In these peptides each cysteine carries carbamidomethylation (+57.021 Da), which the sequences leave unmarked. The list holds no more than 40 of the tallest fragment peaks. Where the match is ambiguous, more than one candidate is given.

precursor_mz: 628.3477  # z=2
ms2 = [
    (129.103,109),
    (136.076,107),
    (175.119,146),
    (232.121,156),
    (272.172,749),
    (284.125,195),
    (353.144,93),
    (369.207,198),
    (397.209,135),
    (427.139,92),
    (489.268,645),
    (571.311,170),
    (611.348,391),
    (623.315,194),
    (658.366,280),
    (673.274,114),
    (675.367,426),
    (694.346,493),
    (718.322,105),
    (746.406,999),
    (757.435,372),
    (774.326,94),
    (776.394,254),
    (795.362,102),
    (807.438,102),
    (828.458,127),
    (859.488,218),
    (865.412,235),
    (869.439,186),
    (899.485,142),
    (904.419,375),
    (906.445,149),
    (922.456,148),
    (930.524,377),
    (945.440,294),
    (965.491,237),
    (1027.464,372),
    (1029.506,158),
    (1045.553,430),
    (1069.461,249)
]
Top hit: LPDAIASVPSASK - 0.99
PTMs: none; Chemical formula: C55H94N14O19; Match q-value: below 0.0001; Source protein: Putative rRNA-processing protein FCF1 (BN1205_011050, B9PV62); Location: 189-201; Neutral mass: 1254.681 Da
Fragment matches: 489.268: y5, 675.367: y7, 746.406: y8, 859.488: y9, 930.524: y10, 1045.553: y11, 397.209: b4, 129.103: y1-H2O, 571.311: y6-NH3, 284.125: internal PDA

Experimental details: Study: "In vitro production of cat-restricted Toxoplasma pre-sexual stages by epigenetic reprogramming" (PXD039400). The study's record names Homo sapiens and Toxoplasma gondii RH. Sample details: strain: RH AP2XII-1 mAID / AP2XI-2 mAID; material: infected human foreskin fibroblast cells; genotype: AP2XII-1 and AP2XI-2 conditional double knockdown (auxin-inducible degron); treatment: indole-3-acetic acid (AP2 depletion); time: 48 h; medium: DMEM with 10% fetal bovine serum. The enzyme used for digestion was trypsin. Acquisition instrument: Q Exactive HF.